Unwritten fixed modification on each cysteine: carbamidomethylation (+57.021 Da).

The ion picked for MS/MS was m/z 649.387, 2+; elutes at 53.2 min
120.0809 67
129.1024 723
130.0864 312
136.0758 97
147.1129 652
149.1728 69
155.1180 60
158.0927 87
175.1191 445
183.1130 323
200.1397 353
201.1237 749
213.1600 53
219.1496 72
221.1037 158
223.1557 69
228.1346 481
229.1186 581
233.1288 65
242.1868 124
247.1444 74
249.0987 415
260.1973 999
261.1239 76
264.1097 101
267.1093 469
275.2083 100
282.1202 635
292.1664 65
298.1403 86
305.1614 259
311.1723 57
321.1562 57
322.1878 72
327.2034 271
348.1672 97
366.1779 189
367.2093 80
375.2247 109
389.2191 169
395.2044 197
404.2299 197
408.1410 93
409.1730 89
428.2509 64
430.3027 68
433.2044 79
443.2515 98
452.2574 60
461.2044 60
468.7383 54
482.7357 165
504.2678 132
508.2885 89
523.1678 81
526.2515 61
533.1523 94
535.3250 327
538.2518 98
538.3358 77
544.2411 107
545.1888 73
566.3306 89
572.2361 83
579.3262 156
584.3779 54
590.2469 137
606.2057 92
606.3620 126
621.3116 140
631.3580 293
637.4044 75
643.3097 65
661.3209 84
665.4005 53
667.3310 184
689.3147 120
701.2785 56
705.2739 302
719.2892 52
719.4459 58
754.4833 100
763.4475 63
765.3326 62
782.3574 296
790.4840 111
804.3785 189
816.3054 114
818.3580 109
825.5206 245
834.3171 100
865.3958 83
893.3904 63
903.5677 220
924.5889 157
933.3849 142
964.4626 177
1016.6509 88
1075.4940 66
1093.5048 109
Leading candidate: SGHILAIAPYKK
Conf.: almost certain, 99%
Not ruled out: nothing close
Modifications: none | Explained intensity: 24% | Cleavages seen: 8 of 11 | Organism: Fusobacterium nucleatum | Observed mass: 1296.759 Da | Order taken from the database: S1-H3, P9-Y10
Assigned peaks:
y1-18 129.10
y1 147.11
b3 282.12
y4 535.33
y1-17 130.09
y8 903.57
b4 395.20
b6 579.33
y5 606.36
y7 790.48
b3-18 264.11
y2 275.21
Y immonium 136.08
b5 508.29
y9 1016.65
a4 367.21
b8 763.45
y6 719.45

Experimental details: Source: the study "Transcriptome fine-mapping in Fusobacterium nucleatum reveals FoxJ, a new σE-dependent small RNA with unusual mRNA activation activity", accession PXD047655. Sample: Fusobacterium nucleatum subsp. nucleatum ATCC 23726. Sample details: strain: ATCC 23726; material: cells; genome: NZ_CP028109.1. The enzyme used for digestion was trypsin. Spectra were acquired by HCD fragmentation; the instrument was Orbitrap Fusion.